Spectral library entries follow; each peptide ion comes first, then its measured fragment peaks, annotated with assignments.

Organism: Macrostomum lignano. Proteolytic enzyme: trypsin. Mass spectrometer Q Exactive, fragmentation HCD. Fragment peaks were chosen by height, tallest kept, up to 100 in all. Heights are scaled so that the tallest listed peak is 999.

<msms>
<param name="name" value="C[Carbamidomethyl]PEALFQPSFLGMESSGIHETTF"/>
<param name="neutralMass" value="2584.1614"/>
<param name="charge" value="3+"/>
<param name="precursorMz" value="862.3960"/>
<mz_array>101.071 103.055 104.053 110.072 113.072 120.081 129.066 136.076 157.097 161.074 166.086 167.082 178.053 185.092 189.070 227.103 233.165 249.098 258.091 261.090 261.160 263.139 267.110 267.134 267.149 276.135 295.143 298.140 300.157 308.171 314.151 318.112 318.180 332.160 368.180 387.133 411.225 423.694 458.169 482.238 502.267 506.731 515.736 543.260 571.255 580.767 611.278 616.270 634.281 673.300 690.324 709.476 718.321 735.350 750.228 846.383 928.381 942.421 978.450 1012.456 1029.429 1030.473 1107.497 1159.519 1177.534 1295.562 2311.374</mz_array>
<intensity_array>59 25 118 118 79 999 22 28 29 63 217 191 19 64 32 21 69 31 32 34 22 231 143 119 25 71 63 79 19 23 110 19 25 35 19 152 60 32 175 21 27 27 27 36 228 24 102 32 137 21 23 20 131 22 30 346 56 23 97 97 25 27 24 26 32 80 24</intensity_array>
<label>"imm. Q" "" "imm. M" "imm. H" "" "imm. F" "" "" "internal-PS-CO" "internal-GM-CO" "y1" "internal-PS-H2O" "" "internal-PS" "internal-GM" "internal-PE" "internal-LF-CO" "internal-HE-H2O" "b2" "internal-ME" "internal-LF" "" "internal-HE" "y2" "" "internal-FQ" "" "internal-PEA" "" "internal-GIH" "internal-PSF-H2O" "internal-GME" "internal-FLG" "internal-PSF" "y3" "b3" "internal-PEAL" "" "b4" "" "internal-PSFLG" "" "" "a5" "b5" "" "" "y5-H2O" "y5" "" "a6" "" "b6" "" "" "b7" "" "" "y9" "b9-H2O" "" "b9" "y10" "b10-H2O" "b10" "y12" ""</label>
</msms>
Estimated confidence: 0.99

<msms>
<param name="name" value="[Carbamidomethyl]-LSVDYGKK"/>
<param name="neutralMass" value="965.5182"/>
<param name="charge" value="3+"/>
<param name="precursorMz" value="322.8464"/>
<mz_array>101.071 114.092 119.049 120.081 124.076 126.091 129.066 129.102 130.086 136.076 141.102 143.118 147.113 157.061 157.133 159.113 169.097 171.113 175.119 176.020 177.102 178.053 185.128 186.124 187.108 193.138 194.030 200.139 204.134 210.025 210.123 213.123 215.102 230.149 238.118 239.636 240.134 248.150 251.102 257.197 258.144 275.207 279.097 283.148 288.202 302.134 305.663 314.218 332.229 349.186 355.197 367.197 375.235 416.261 464.213 482.224 495.292 539.330 592.309 593.295 610.319 622.318 709.385</mz_array>
<intensity_array>15 52 16 27 13 25 86 361 49 243 40 999 93 12 11 770 66 47 61 18 16 29 27 242 142 13 13 19 19 34 13 38 32 21 12 18 22 76 61 11 17 42 20 21 17 31 46 13 135 16 52 17 13 17 11 12 152 13 16 13 251 29 12</intensity_array>
<label>"" "" "" "" "" "" "" "y1-H2O" "y1-NH3" "imm. Y" "" "a1" "y1" "" "" "internal-SV-CO" "internal-SV-H2O" "b1" "" "" "" "" "" "internal-GK" "internal-SV" "" "" "" "" "" "" "" "internal-VD" "a2" "" "y4-NH3 2+" "b2-H2O" "y4 2+" "internal-DY-CO" "y2-H2O" "b2" "y2" "internal-DY" "" "" "internal-SVD" "y5 2+" "y3-H2O" "y3" "internal-YGK" "y6 2+" "" "" "" "internal-DYGK" "" "y4" "" "y5-H2O" "y5-NH3" "y5" "" "y6"</label>
</msms>
Estimated confidence: 0.90